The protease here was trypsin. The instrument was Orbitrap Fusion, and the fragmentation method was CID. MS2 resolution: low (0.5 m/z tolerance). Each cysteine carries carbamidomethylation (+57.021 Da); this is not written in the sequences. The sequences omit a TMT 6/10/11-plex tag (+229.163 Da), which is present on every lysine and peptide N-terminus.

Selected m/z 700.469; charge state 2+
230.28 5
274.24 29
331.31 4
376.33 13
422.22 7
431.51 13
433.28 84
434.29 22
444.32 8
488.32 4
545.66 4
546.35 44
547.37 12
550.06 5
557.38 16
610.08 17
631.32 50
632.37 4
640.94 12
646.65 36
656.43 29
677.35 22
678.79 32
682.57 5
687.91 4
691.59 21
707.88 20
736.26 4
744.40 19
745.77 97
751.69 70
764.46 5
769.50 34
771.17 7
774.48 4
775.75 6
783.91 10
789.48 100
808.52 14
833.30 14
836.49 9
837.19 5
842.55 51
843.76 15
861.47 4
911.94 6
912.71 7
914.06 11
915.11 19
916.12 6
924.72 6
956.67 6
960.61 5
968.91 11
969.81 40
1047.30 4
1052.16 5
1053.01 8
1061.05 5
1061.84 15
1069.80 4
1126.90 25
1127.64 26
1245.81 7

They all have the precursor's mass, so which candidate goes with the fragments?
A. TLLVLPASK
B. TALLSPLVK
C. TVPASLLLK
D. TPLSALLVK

Candidate A: TLLVLPASK.

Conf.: firm, 99%
Explained peaks:
* 331.31 = b1
* 376.33 = y1
* 422.22 = y6(2+)
* 444.32 = b2
* 557.38 = b3
* 631.32 = y4
* 632.37 = y4 isotope
* 656.43 = b4
* 691.59 = precursor-18(2+)
* 744.40 = y5
* 769.50 = b5
* 956.67 = y7
* 1069.80 = y8